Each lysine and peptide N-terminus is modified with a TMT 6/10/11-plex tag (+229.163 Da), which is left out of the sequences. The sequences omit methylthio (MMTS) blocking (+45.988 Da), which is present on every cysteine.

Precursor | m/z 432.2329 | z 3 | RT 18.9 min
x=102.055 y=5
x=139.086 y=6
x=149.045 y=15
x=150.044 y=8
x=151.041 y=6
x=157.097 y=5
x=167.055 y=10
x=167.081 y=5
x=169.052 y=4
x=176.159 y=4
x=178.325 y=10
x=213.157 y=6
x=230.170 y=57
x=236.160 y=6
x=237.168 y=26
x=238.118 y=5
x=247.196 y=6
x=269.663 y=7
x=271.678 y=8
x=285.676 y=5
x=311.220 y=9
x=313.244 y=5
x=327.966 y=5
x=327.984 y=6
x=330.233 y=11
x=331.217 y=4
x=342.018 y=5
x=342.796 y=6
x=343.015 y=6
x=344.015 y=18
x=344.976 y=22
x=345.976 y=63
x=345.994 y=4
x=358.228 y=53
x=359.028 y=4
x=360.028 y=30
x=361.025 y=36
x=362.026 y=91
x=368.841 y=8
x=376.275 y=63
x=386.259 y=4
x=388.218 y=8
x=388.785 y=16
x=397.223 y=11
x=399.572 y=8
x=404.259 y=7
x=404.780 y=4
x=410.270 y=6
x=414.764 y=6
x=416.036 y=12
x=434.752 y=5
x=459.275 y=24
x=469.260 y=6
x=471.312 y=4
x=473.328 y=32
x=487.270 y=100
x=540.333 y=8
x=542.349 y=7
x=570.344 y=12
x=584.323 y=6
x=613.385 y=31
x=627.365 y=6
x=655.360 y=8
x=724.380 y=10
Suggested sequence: QEPAS[Phospho]PK
Conf.: confident, 99%
Chemical formula: C48[13C]8H94N11[15N]2O19P; Monoisotopic mass: 1293.6736 Da; Error: +2.6 ppm; Intensity explained: 46%; Bond coverage: 6 of 6; Protein's organism: Mus musculus; Observed mass: 1293.677 Da
Assigned peaks: 102.055 (E immonium) | 230.170 (tag ion) | 237.168 (y2^2) | 271.678 (y3-H3PO4^2) | 330.233 (a1) | 358.228 (b1) | 376.275 (y1) | 399.572 (p-H3PO4^3) | 459.275 (a2) | 469.260 (b2-H2O) | 473.328 (y2) | 487.270 (b2) | 542.349 (y3-H3PO4) | 584.323 (b3) | 613.385 (y4-H3PO4) | 627.365 (a4) | 655.360 (b4) | 724.380 (b5-H3PO4)

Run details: Sampled organism(s): Mus musculus. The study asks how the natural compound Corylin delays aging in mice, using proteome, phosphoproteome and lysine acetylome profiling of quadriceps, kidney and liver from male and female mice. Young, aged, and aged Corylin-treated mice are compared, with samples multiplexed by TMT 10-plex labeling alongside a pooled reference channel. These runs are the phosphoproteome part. Sample conditions: strain: C57BL/6J; material: quadriceps muscle; extract: TiO2 phosphopeptide enrichment (acetyl-lysine flow-through); sex: male; mixed groups: young, aged, aged + Corylin, pooled reference. Proteolysis was carried out with trypsin. Data acquired on Orbitrap Fusion Lumos.